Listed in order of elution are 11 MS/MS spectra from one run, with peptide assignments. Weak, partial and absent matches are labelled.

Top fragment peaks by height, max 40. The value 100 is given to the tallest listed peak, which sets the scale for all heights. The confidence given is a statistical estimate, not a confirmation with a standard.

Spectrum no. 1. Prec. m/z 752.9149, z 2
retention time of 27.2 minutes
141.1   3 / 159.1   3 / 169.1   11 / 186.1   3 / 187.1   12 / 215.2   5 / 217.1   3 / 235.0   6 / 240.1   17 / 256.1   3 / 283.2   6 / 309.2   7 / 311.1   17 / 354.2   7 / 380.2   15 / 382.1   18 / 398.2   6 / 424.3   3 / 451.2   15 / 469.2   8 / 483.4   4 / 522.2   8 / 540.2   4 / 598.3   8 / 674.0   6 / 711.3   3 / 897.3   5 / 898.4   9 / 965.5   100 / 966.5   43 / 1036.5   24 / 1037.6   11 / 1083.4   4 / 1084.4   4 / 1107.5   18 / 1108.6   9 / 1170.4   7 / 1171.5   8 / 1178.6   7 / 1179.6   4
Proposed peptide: SAPAAAAPAAQPALAAR (fairly high)
Elemental formula: C65H109N21O20
Annotated peaks: b2-H2O (141.1); b2 (159.1); b3 (256.1); b4-H2O (309.2); b5-H2O (380.2); b5 (398.2); b6-H2O (451.2); b6 (469.2); b7-H2O (522.2); b7 (540.2); y6 (598.3); y15^2 (674.0); y10 (965.5); y10 M+1 (966.5); y11 (1036.5); y11 M+1 (1037.6); y12 (1107.5); y12 M+1 (1108.6); b14-H2O (1170.4); b14-NH3 (1171.5); y13 (1178.6); y13 M+1 (1179.6)

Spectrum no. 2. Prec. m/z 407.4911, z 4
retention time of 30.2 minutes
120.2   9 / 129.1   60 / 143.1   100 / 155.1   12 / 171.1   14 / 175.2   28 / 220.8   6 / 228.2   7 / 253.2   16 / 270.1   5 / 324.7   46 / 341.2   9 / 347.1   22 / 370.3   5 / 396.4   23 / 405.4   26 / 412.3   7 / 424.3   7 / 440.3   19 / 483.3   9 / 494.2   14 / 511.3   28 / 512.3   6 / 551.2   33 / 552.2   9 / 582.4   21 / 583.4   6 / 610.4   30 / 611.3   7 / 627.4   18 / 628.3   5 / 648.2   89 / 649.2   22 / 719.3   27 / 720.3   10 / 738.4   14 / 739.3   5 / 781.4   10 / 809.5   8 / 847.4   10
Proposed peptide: GIVK[Acetyl]VAAVKAPGFGDR (medium) or [Acetyl]-GIVKVAAVKAPGFGDR (very low)
Same sequence; the site is what is uncertain.
Annotated peaks for the leading candidate: a2 (143.1); b2 (171.1); y1 (175.2); b4^2 (220.8); b3 (270.1); y6^2 (324.7); b7^2 (341.2); y3 (347.1); a4 (412.3); y8^2 (424.3); b4 (440.3); y4 (494.2); a5 (511.3); y5 (551.2); y5 M+1 (552.2); a6 (582.4); b6 (610.4); b6 M+1 (611.3); y6 (648.2); y6 M+1 (649.2); y7 (719.3); y7 M+1 (720.3); y8 (847.4)

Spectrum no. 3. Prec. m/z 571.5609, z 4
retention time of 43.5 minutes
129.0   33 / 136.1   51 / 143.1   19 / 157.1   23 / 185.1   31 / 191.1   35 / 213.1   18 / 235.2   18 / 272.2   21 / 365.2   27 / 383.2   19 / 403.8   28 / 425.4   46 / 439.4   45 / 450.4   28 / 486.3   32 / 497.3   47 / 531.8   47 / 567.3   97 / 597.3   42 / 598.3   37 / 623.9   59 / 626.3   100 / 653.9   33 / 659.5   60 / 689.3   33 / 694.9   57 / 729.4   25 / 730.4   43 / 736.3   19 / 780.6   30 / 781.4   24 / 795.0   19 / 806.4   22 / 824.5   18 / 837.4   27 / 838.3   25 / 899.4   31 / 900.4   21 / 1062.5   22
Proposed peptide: RIINEPTAAALAYGLDKGT[Dehydrated]GNR (low) or RIINEPTAAALAYGLD[Dehydrated]KGTGNR (very low)
Same sequence; the site is what is uncertain.
Annotated peaks for the leading candidate: a1 (129.0); imm(Y) (136.1); y1-H2O (157.1); y2-NH3 (272.2); b3-H2O or y7^2 (365.2); b3 (383.2); y9^2 (450.4); y5 (486.3); b4 (497.3); y10^2 (531.8); y12^2 (623.9); b5 (626.3); y13^2 (659.5); y14^2 (694.9); y7 (729.4); y15^2 (730.4); b7-H2O (806.4); b7 (824.5); y9 (899.4); y9 M+1 (900.4); y10 (1062.5)

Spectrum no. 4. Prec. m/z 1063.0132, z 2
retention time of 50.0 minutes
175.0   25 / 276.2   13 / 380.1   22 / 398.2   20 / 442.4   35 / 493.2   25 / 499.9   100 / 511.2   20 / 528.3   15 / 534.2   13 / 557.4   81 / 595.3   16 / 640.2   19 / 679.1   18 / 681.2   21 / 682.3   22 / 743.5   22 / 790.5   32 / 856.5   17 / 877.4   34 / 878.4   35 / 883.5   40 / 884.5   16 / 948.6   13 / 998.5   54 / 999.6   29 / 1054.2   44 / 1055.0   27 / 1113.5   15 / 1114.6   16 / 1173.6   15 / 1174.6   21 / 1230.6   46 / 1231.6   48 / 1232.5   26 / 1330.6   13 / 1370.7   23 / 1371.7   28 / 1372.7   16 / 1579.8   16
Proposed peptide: ESTSFQDVGPQAPVGSVYQ[Deamidated]K (medium)
Annotated peaks: y2 (276.2); b5-H2O (534.2); y6 (682.3); b8-NH3 (877.4); y8 (878.4); y19^2 (998.5); prec-H2O^2 (1054.2); y11 (1174.6); y12 (1231.6); y12 M+1 (1232.5); y13 (1330.6)

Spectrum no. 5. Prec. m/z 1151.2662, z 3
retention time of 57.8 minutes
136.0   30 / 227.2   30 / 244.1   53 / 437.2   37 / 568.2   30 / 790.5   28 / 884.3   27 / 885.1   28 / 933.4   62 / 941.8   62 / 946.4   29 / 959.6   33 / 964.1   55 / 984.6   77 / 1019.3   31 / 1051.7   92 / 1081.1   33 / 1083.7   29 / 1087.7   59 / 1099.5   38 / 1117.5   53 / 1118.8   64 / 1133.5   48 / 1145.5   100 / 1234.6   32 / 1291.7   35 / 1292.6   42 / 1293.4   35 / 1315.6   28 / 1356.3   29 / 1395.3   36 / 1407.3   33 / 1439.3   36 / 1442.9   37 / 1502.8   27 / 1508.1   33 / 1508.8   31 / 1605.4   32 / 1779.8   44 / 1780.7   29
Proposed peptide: IWHHTFYN[Deamidated]ELRVAPEEHPVLLTEAPLNPK (very low)
Annotated peaks: imm(Y) (136.0); y2 (244.1); b3 (437.2); y5 (568.2); b12-H2O^2 (790.5); y16-NH3^2 (884.3); y27^3 (1051.7); b17^2 (1081.1); prec-H2O^3 (1145.5); y22^2 (1234.6); y12 (1291.7); b21^2 (1292.6); y23^2 (1315.6); b23^2 (1407.3); b24^2 (1442.9); y26^2 (1508.1)

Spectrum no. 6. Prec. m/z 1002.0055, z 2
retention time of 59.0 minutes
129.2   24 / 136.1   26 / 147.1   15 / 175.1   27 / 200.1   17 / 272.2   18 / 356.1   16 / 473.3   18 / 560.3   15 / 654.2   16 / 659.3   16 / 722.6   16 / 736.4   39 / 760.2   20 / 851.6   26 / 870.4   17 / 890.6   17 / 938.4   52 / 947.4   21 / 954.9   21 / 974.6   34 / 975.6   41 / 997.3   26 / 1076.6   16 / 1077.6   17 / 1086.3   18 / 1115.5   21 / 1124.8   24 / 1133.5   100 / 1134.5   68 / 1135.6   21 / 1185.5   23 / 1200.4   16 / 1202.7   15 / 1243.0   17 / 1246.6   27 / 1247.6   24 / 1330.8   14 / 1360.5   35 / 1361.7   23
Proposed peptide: AQQTDVNLPYITADATGPK (fairly high)
Elemental formula: C87H139N23O31
Annotated peaks: y1-H2O (129.2); imm(Y) (136.1); y1 (147.1); b2 (200.1); y5 (473.3); y7 (659.3); y8 (760.2); b8 (870.4); y11-H2O (1115.5); y11 (1133.5); y11 M+1 (1134.5); y12 (1246.6); y12 M+1 (1247.6); y13 (1360.5); y13 M+1 (1361.7)

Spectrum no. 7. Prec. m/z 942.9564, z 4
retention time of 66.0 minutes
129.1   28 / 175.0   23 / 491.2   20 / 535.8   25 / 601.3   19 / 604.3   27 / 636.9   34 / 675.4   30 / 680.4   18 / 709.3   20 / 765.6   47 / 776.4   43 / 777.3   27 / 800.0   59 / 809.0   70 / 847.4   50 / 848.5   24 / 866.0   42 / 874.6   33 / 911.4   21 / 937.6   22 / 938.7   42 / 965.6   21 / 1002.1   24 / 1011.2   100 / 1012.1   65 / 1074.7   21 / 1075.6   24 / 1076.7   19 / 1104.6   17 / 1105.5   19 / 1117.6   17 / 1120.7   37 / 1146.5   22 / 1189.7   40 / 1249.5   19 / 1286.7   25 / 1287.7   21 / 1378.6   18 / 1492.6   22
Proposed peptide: TTESQTHREMASGLSMPVGFKN[Deamidated]GTDGSLATAINAMR picked at isotope +1 (low) or TTESQTHREMASGLSMPVGFKNGTDGSLATAINAMR picked at isotope +2 (very low)
Deamidation and a 13C precursor both add about 1 Da.
Annotated peaks for the leading candidate: y1 or a2 (175.0); y4 (491.2); b9^2 (535.8); b10^2 (601.3); y5 (604.3); b11^2 (636.9); y6 (675.4); b12^2 (680.4); b13^2 (709.3); b14^2 (765.6); y7 (776.4); y7 M+1 (777.3); b15^2 (809.0); y8 (847.4); y8 M+1 (848.5); b16^2 (874.6); y20-H2O^2 (1002.1); y20^2 (1011.2); b20^2 or y31^3 (1074.7); y11 (1104.6); y33^3 (1146.5); y34^3 (1189.7); y15 (1492.6)

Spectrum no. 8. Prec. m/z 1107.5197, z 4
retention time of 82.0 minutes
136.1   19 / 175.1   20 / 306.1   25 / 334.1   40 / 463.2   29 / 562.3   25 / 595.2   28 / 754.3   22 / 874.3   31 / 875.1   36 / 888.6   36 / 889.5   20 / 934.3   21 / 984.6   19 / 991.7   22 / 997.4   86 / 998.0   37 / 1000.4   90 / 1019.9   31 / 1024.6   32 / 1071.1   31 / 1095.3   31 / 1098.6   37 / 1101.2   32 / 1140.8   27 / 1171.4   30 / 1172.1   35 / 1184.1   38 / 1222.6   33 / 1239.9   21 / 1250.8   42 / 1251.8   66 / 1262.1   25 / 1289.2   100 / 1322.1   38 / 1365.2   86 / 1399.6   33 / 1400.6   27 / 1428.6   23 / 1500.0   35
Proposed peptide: FWEVISDEHGIDPTGTYHGDSDLQLERINVYYNEATGGK picked at isotope +1 (fairly high)
Elemental formula: C196H285N51O67
Annotated peaks: imm(Y) (136.1); a2 (306.1); b2 (334.1); b3 (463.2); y6 or b4 (562.3); b13-H2O^2 (754.3); y25^3 (934.3); y17^2 or y9-H2O (984.6); y27^3 (1000.4); y30^3 (1095.3); y10 (1101.2); y31^3 (1140.8); y21^2 (1171.4); y32^3 (1184.1); y33^3 (1222.6); y22^2 (1239.9); y35^3 or b33^3 (1289.2); y37^3 (1365.2); b12 (1428.6); y27^2 (1500.0)

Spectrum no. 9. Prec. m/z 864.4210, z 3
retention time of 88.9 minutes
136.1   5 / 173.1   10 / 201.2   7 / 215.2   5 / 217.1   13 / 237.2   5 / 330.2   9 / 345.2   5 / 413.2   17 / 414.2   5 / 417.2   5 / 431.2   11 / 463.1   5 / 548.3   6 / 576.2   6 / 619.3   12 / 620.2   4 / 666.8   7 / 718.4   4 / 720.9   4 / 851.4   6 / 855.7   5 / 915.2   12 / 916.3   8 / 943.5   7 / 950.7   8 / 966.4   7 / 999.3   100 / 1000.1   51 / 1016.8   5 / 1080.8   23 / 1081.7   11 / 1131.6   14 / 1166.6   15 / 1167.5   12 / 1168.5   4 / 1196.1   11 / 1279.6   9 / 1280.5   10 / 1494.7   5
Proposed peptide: TDITYPAGFMDVISIDKTGENFR picked at isotope +1 (medium)
Annotated peaks: imm(Y) (136.1); b2 (217.1); b3 (330.2); b4-H2O (413.2); b4-H2O M+1 (414.2); b4 (431.2); y4-NH3 (548.3); b5-H2O (576.2); y19^3 (720.9); y7 (851.4); y16^2 (915.2); y17^2 (950.7); y18^2 (999.3); y19^2 (1080.8); y10 (1166.6); y10 M+1 (1167.5); y11 (1279.6)

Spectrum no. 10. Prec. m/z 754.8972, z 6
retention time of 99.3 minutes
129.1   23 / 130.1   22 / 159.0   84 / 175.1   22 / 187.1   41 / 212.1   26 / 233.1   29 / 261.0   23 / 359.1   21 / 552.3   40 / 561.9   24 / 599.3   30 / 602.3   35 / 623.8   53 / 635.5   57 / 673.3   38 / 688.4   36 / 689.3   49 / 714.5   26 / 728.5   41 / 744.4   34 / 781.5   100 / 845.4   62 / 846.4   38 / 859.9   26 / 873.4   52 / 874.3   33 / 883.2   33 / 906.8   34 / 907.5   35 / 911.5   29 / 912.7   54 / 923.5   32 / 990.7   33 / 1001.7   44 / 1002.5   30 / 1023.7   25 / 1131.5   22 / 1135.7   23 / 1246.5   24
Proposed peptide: RSELIAKIPNFWVTTFVNHPQVSALLGEEDEEALHYLTR picked at isotope +1 (fairly high)
Elemental formula: C206H316N54O61
Annotated peaks: a1 (129.1); imm(W) (159.0); y1 (175.1); b3^2 (187.1); y4 (552.3); b10^2 (561.9); b5 (599.3); y10^2 (623.8); b11^2 (635.5); y11^2 (688.4); y5 (689.3); b12^2 (728.5); y13^2 or b7-NH3 (781.5); y7 (873.4); y7 M+1 (874.3); b8 (911.5); y24^3 (923.5); y26^3 (990.7); y8 (1002.5); y27^3 (1023.7); y9 (1131.5); y20^2 (1135.7); y10 (1246.5)

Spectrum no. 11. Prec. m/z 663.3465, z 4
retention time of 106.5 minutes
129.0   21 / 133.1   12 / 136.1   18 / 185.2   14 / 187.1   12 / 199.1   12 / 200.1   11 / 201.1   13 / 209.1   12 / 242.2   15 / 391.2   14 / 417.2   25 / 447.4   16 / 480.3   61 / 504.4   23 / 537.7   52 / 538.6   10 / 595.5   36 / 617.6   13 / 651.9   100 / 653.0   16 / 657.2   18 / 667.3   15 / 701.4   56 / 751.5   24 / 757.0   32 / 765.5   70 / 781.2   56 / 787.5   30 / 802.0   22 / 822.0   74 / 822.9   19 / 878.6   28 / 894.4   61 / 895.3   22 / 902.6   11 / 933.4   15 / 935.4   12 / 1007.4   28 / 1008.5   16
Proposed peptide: AHPDVFNILLQVLDDGRLTDGQGR picked at isotope +1 (medium) or AHPDVFNILLQ[Deamidated]VLDDGRLTDGQGR (very low)
Deamidation and a 13C precursor both add about 1 Da.
Annotated peaks for the leading candidate: b2 (209.1); b7^2 (391.2); y4 (417.2); y9^2 (480.3); b9^2 (504.4); y10^2 (537.7); y11^2 (595.5); y12^2 (651.9); b6 (667.3); y13^2 (701.4); y14^2 (765.5); b7 (781.2); y15^2 (822.0); y16^2 (878.6); b8 (894.4); b8 M+1 (895.3); y8 (902.6); y17^2 (935.4); b9 (1007.4); b9 M+1 (1008.5)

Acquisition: Protease for the digest: trypsin. Spectra were recorded on Orbitrap Fusion using HCD fragmentation. Low-resolution MS/MS; allow 0.5 m/z on fragment masses.